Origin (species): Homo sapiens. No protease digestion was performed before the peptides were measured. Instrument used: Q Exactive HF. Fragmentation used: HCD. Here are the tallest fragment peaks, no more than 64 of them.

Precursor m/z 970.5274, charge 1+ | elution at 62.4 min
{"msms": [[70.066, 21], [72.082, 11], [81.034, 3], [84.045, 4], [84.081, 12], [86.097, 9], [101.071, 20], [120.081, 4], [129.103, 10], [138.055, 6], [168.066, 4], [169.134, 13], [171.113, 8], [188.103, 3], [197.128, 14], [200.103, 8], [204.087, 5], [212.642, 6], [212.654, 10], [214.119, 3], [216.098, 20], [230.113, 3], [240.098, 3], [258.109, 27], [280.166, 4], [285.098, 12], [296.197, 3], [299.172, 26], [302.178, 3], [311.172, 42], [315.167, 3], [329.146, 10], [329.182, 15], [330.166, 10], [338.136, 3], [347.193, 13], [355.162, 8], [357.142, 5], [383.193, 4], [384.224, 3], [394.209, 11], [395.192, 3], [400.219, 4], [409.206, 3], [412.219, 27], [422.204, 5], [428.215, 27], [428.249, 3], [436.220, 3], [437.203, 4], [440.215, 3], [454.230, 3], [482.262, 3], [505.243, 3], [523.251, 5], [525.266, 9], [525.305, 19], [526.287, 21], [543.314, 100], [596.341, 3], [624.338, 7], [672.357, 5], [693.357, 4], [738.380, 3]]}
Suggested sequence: VAQEPVNTL - high
Modifications: none; Elemental formula: C42H71N11O15; Theoretical neutral mass: 969.5131 Da; Mass error: +7.2 ppm; Intensity explained: 78%; Cleavages seen: 6 of 8; Measured neutral mass: 969.520 Da; Order taken from the database: V1-A2, T8-L9
Ion assignments: 70.066 is immonium P, 72.082 is immonium V, 84.045 is immonium E-H2O, 86.097 is immonium L/I, 101.071 is immonium Q, 169.134 is int PV-CO, 171.113 is b(2)+, 188.103 is int NT-CO, 197.128 is int PV, 200.103 is int AQ, 214.119 is int VN, 216.098 is int NT, 230.113 is int QE-CO, 240.098 is int QE-H2O, 258.109 is int QE, 299.172 is b(3)+, 311.172 is int PVN, 315.167 is int VNT, 329.146 is int AQE, 329.182 is y(3)-H2O+, 347.193 is y(3)+, 355.162 is int QEP, 400.219 is a(4)+, 412.219 is int PVNT, 428.215 is b(4)+, 428.249 is y(4)-H2O+, 440.215 is int EPVN, 454.230 is int QEPV, 525.266 is b(5)+, 525.305 is y(5)-H2O+, 526.287 is y(5)-NH3+, 543.314 is y(5)+, 596.341 is a(6)+, 624.338 is b(6)+, 672.357 is y(6)+, 738.380 is b(7)+